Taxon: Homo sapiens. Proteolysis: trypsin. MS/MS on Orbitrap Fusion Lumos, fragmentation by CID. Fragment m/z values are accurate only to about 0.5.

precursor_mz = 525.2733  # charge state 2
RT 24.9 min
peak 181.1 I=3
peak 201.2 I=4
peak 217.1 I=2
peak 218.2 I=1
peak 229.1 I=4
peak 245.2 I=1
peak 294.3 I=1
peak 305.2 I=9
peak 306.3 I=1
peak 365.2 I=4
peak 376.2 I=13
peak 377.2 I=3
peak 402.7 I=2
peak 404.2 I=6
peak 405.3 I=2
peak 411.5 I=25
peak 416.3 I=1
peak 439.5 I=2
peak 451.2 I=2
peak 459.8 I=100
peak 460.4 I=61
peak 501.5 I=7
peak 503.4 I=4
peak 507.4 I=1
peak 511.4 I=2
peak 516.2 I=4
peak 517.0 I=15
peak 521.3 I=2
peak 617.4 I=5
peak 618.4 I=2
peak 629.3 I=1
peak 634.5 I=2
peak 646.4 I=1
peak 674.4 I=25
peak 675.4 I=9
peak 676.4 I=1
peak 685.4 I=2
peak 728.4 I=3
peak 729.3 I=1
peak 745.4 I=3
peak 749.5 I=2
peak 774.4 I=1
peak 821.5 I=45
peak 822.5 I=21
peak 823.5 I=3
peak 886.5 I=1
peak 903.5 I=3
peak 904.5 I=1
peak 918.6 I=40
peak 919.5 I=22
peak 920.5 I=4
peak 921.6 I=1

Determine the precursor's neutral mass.
1048.532 Da. Working: subtract the proton mass 1.00728 from the m/z, then multiply by 2.

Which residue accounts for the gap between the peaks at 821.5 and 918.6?
The gap equals 97.1 and corresponds to proline (P), which has a residue mass of 97.1.

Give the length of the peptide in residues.
Residue count: 10.

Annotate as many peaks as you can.
305.2: y3 +SAK
404.2: y4 +V
503.4: y5 +V
617.4: y6 +N
674.4: y7 +G
821.5: y8 +F
411.5: y8++
918.6: y9 +P
459.8: y9++
229.1: b2 +MP
376.2: b3 +F
745.4: b7
903.5: b9 +SA
728.4: b7-NH3
516.2: parent-H2O++
517.0: parent-NH3++
377.2: b3 13C
675.4: y7 13C
729.3: b7-NH3 13C
822.5: y8 13C
904.5: b9 13C
919.5: y9 13C

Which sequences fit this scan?
MPFGNVVSAK, probability 99%

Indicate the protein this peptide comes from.
CUGBP Elav-like family member 1 (CELF1, Q92879), residues 422 to 431.

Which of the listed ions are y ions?
y3, y4, y5, y6, y7, y8 and y9.

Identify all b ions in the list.
b2, b3, b7 and b9.